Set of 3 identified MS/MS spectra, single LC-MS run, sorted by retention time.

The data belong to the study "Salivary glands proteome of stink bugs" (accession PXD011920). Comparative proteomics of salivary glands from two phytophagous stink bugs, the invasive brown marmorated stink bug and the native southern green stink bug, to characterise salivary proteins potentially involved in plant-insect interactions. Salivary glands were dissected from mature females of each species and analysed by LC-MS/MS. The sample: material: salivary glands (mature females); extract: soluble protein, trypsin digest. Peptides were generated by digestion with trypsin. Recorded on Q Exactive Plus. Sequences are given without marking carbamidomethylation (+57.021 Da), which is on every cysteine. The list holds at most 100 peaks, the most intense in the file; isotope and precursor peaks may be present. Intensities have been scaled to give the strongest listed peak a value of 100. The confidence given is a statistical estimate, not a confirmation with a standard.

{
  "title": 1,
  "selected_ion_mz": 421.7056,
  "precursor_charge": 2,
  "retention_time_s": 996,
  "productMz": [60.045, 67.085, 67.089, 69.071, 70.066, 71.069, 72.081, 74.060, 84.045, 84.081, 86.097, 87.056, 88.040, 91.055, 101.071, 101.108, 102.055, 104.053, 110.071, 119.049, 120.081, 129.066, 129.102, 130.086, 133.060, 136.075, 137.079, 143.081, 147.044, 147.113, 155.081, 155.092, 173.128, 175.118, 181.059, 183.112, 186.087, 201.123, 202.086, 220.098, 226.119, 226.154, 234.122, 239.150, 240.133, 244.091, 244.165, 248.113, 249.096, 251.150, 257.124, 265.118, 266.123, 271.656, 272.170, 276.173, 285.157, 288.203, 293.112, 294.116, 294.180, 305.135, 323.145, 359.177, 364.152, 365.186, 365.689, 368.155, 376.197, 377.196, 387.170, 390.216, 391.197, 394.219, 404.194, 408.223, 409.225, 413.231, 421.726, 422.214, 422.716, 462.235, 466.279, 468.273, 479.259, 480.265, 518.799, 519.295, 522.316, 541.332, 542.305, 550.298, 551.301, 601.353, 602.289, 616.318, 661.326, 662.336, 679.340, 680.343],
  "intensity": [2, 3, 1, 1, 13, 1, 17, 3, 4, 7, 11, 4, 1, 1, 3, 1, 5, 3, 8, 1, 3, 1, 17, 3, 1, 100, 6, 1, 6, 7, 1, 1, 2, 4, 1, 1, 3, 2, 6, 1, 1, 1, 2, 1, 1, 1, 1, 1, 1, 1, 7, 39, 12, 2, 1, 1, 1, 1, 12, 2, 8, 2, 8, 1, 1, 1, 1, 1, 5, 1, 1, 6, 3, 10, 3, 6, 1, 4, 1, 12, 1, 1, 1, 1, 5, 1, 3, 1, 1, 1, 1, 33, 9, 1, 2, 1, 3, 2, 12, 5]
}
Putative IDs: {"YEAANFK": "almost certain"}
Theoretical neutral mass: 841.3970 Da; Bonds covered: 6 of 6
Matched peaks: 147.11 [y_1], 294.18 [y_2], 408.22 [y_3], 479.26 [y_4], 240.13 [y_4++], 550.30 [y_5], 679.34 [y_6], 293.11 [b_2], 364.15 [b_3], 129.10 [y_1-H2O], 130.09 [y_1-NH3], 276.17 [y_2-H2O], 391.20 [y_3-NH3], 462.24 [y_4-NH3], 661.33 [y_6-H2O], 265.12 [a_2], 143.08 [int. AA], 186.09 [int. AN], 257.12 [int. AAN], 404.19 [int. AANF], 84.05 [imm(E-H2O)], 84.08 [imm(K-NH3)], 87.06 [imm(N)], 101.11 [imm(K)], 102.06 [imm(E)], 120.08 [imm(F)], 136.08 [imm(Y)], 137.08 [imm(Y) isotope], 266.12 [a_2 isotope], 294.12 [b_2 isotope], 409.23 [y_3 isotope], 480.27 [y_4 isotope], 551.30 [y_5 isotope], 662.34 [y_6-H2O isotope], 680.34 [y_6 isotope]

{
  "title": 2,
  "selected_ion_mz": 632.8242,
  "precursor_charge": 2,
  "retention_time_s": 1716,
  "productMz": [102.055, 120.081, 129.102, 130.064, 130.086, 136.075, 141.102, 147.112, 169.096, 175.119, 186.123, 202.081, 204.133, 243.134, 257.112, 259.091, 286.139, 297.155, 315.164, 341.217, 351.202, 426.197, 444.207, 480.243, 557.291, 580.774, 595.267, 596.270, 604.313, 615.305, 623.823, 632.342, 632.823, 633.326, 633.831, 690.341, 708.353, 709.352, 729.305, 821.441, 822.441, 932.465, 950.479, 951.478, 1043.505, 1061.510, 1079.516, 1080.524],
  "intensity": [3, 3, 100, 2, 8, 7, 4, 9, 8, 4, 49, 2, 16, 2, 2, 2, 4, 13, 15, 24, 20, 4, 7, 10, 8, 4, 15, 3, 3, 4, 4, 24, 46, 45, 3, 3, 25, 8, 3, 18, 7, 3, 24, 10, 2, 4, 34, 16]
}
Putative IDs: {"GKEEILDEFGK": "almost certain"}
Theoretical neutral mass: 1263.6347 Da; Bonds covered: 10 of 10
Matched peaks: 147.11 [y_1], 204.13 [y_2], 351.20 [y_3], 480.24 [y_4], 595.27 [y_5], 708.35 [y_6], 821.44 [y_7], 950.48 [y_8], 1079.52 [y_9], 604.31 [y_10++], 186.12 [b_2], 315.16 [b_3], 444.21 [b_4], 557.29 [b_5], 1061.51 [b_9], 129.10 [y_1-H2O], 130.09 [y_1-NH3], 690.34 [y_6-H2O], 932.47 [y_8-H2O], 169.10 [b_2-NH3], 297.16 [b_3-H2O], 426.20 [b_4-H2O], 1043.51 [b_9-H2O], 623.82 [p-H2O++], 632.82 [p++], 243.13 [int. EI], 259.09 [int. EE], 102.06 [imm(E)], 120.08 [imm(F)], 596.27 [y_5 isotope], 633.33 [p++ isotope], 633.83 [p++ 2nd isotope], 709.35 [y_6 isotope], 822.44 [y_7 isotope], 951.48 [y_8 isotope], 1080.52 [y_9 isotope]

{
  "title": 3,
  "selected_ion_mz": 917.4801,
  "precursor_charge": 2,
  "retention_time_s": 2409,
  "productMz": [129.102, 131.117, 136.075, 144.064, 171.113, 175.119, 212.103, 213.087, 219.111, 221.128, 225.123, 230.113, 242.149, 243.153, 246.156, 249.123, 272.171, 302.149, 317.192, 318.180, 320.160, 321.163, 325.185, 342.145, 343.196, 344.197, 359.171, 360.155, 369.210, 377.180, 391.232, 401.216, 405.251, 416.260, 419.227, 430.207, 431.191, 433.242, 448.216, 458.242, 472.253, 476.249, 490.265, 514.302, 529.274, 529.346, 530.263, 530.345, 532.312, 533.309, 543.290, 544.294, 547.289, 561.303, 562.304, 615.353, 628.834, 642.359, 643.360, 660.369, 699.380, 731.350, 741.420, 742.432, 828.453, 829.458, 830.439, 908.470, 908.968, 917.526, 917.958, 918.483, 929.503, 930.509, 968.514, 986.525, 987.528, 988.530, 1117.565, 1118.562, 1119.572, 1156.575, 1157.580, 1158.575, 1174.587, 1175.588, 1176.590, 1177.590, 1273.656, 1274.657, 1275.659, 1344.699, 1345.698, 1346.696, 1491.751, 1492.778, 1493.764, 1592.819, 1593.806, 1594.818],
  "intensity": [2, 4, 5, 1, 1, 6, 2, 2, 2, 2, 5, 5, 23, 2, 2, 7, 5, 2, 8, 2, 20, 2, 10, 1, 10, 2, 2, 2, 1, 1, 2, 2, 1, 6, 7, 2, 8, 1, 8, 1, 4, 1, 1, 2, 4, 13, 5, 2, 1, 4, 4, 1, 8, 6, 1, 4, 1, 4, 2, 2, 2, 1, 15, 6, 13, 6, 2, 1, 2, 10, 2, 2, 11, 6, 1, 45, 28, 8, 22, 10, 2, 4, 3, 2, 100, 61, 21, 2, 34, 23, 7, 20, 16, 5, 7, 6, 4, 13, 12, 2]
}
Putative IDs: {"IQTFAVGMGTSPDIVAAR": "almost certain"}
Theoretical neutral mass: 1832.9455 Da; Bonds covered: 15 of 17
Matched peaks: 175.12 [y_1], 246.16 [y_2], 317.19 [y_3], 416.26 [y_4], 529.35 [y_5], 741.42 [y_7], 828.45 [y_8], 929.50 [y_9], 986.53 [y_10], 1117.57 [y_11], 1174.59 [y_12], 1273.66 [y_13], 1344.70 [y_14], 1491.75 [y_15], 1592.82 [y_16], 242.15 [b_2], 343.20 [b_3], 490.27 [b_4], 561.30 [b_5], 660.37 [b_6], 968.51 [y_10-H2O], 1156.58 [y_12-H2O], 225.12 [b_2-NH3], 325.19 [b_3-H2O], 472.25 [b_4-H2O], 543.29 [b_5-H2O], 642.36 [b_6-H2O], 699.38 [b_7-H2O], 533.31 [a_5], 908.47 [p-H2O++], 908.97 [p-NH3++], 171.11 [int. AV], 212.10 [int. QT-H2O], 213.09 [int. PD], 219.11 [int. FA], 221.13 [int. TF-CO], 230.11 [int. QT], 249.12 [int. TF], 302.15 [int. TFA-H2O], 318.18 [int. FAV], 320.16 [int. TFA], 359.17 [int. AVGM], 377.18 [int. QTF], 419.23 [int. TFAV], 448.22 [int. QTFA], 243.15 [b_2 isotope], 321.16 [int. TFA isotope], 344.20 [b_3 isotope], 530.35 [y_5 isotope], 544.29 [b_5-H2O isotope], 562.30 [b_5 isotope], 643.36 [b_6-H2O isotope], 829.46 [y_8 isotope], 930.51 [y_9 isotope], 987.53 [y_10 isotope], 988.53 [y_10 2nd isotope], 1118.56 [y_11 isotope], 1119.57 [y_11 2nd isotope], 1157.58 [y_12-H2O isotope], 1158.58 [y_12-H2O 2nd isotope], 1175.59 [y_12 isotope], 1176.59 [y_12 2nd isotope], 1177.59 [y_12 3rd isotope], 1274.66 [y_13 isotope], 1275.66 [y_13 2nd isotope], 1345.70 [y_14 isotope], 1346.70 [y_14 2nd isotope]